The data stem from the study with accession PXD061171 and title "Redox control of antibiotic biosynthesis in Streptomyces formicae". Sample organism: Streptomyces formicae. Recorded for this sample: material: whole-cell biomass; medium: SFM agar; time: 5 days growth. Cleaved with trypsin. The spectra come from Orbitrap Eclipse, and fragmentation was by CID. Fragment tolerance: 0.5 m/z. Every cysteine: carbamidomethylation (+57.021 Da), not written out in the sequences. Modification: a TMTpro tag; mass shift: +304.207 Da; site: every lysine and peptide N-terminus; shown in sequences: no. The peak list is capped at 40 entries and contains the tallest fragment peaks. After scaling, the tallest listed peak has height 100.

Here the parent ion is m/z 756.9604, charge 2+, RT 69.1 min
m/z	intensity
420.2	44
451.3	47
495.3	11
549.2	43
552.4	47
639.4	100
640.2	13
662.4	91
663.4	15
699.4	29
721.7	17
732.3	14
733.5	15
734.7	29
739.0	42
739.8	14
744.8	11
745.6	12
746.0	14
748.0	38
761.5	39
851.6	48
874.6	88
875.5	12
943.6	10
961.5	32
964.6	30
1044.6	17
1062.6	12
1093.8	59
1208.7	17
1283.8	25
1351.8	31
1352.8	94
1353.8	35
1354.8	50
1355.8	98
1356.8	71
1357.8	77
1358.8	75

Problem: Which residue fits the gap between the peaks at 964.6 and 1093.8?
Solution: With a residue mass of 129.0, glutamate (E) matches the gap of 129.2.

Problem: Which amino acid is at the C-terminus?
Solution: Lysine, written K.

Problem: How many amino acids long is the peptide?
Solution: The peptide has 8 residues.

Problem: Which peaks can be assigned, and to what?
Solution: y1 +K = 451.3 | y2 +T = 552.4 | y3 +S = 639.4 | y5 +VL = 851.6 | y6 +L = 964.6 | y7 +E = 1093.8 | b1 +D = 420.2 | b2 +E = 549.2 | b3 +L = 662.4 | b4 +V = 761.5 | b5 +L = 874.6 | b6 +S = 961.5 | b7 +T = 1062.6 | b6-18 = 943.6 | b7-18 = 1044.6 | a4 = 733.5 | precursor-18^2 = 748.0 | y3+i = 640.2 | b3+i = 663.4 | b5+i = 875.5

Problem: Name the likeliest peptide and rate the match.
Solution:
1. DELVLSTK: 0.99

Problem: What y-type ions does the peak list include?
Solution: y1, y2, y3, y5, y6 and y7.

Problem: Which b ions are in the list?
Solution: b1, b2, b3, b4, b5, b6 and b7.